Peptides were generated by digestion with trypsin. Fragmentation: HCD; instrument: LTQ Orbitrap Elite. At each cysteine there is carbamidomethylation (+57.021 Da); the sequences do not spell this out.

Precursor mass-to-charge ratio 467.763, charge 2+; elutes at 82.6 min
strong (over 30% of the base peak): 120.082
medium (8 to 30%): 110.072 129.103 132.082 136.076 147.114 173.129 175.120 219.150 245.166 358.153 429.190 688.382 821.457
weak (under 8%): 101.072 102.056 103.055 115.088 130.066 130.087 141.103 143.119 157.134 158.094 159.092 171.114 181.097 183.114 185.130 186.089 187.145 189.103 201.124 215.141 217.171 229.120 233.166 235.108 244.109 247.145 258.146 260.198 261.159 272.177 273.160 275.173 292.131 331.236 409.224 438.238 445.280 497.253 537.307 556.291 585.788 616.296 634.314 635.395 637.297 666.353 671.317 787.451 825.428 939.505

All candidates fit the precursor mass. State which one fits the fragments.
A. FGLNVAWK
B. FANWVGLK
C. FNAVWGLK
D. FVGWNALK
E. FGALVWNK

Candidate D, FVGWNALK. b and y ions matched: 2 for A, 3 for B, 3 for C, 7 for D and 3 for E.

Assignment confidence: high
Assigned peaks: 147.114 y1; 260.198 y2; 331.236 y3; 445.280 y4; 688.382 y6; 787.451 y7; 247.145 b2; 129.103 y1-H2O; 130.087 y1-NH3; 219.150 a2; 358.153 int(GWN); 429.190 int(GWNA); 120.082 imm. F; 159.092 imm. W